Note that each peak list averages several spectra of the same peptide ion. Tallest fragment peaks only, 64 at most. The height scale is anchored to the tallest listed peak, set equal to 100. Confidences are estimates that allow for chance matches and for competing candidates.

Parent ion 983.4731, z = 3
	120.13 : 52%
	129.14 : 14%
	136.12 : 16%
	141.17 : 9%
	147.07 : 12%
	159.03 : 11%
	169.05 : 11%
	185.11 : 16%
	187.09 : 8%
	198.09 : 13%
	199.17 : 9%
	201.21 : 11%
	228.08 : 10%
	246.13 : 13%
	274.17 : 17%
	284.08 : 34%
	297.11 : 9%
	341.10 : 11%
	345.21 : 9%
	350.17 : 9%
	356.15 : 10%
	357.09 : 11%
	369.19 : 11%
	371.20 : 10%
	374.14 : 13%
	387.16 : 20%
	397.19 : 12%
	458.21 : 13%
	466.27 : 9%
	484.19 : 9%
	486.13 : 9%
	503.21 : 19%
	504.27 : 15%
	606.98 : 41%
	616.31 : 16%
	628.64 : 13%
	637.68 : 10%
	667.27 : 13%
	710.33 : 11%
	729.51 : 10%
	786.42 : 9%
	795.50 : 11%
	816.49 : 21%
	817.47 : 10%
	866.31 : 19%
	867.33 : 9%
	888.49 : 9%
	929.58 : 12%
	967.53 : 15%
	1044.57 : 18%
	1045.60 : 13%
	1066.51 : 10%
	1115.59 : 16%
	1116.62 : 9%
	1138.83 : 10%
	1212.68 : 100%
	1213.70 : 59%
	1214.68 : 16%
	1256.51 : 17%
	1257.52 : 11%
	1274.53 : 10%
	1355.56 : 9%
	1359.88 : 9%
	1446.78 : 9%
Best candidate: LGTSYYTDDGNSVQ(+0.98)SFPADLSLLEQVK
How sure: 98%
Mods: deamidation on Q14 | Chemical formula: C130H198N30O48 | Monoisotopic mass: 2947.3975 Da | Share of listed intensity explained: 57%
Peak labels: y1 (147.07) | y2 (246.13) | y3 (374.14) | y4 (503.21) | y5 (616.31) | y6 (729.51) | y7 (816.49) | y8 (929.58) | y9 (1044.57) | y10 (1115.59) | y11 (1212.68) | y11^2+ (606.98) | y13 (1446.78) | b12 (1274.53) | b15^2+ (795.50) | y1-H2O (129.14) | y3-H2O (356.15) | b4-H2O (341.10) | b6-H2O (667.27) | b12-H2O (1256.51) | b13-H2O (1355.56) | b7 or b15-H2O^2+ (786.42) | immonium F (120.13) | immonium Y (136.12) | y7 isotope (817.47) | y9 isotope (1045.60) | y10 isotope (1116.62) | y11 isotope (1213.70) | b12-H2O isotope (1257.52)

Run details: The sample comes from Zea mays. The experiment used HCD for fragmentation. MS2 resolution: low (0.5 m/z tolerance).